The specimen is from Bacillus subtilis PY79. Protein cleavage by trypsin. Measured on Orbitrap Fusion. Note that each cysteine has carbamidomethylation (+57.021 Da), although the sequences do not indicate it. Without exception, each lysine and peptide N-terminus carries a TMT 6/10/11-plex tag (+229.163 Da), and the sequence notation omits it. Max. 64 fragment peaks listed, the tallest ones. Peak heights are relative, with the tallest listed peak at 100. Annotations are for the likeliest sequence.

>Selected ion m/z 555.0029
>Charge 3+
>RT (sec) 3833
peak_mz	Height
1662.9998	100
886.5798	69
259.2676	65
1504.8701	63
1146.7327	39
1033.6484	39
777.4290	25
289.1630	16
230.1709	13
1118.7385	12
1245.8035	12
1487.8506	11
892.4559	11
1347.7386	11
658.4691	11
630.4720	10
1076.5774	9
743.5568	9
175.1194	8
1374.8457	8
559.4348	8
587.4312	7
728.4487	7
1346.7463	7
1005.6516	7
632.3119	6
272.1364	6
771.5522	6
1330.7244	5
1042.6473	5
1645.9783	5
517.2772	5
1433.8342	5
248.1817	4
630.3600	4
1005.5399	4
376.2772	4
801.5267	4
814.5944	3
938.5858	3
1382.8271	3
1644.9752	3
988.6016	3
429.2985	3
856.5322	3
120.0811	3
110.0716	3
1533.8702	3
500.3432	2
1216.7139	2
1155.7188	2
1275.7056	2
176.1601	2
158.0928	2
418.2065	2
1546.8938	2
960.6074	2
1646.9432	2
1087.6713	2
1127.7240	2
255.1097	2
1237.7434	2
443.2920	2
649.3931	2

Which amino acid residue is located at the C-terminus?
It is arginine (R).

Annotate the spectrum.
y1 +R 175.1194
y2 +N 289.1630
y3 +E 418.2065
y4 +V 517.2772
y5 +L 630.3600
y6 +F 777.4290
y7 +D 892.4559
y8 +I 1005.5399
y9 +A 1076.5774
b1 +K 587.4312
b2 +A 658.4691
b3 +I 771.5522
b4 +D 886.5798
b5 +F 1033.6484
b6 +L 1146.7327
b7 +V 1245.8035
b8 +E 1374.8457
y1-17 158.0928
y2-17 272.1364
a1 559.4348
a2 630.4720
a3 743.5568
a5 1005.6516
a6 1118.7385
parent 1662.9998
F immonium 120.0811
cleaved tag 230.1709

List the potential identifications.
{"KAIDFLVENR": "very strong"}

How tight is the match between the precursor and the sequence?
Error -0.1 ppm vs. calculated m/z 555.0030.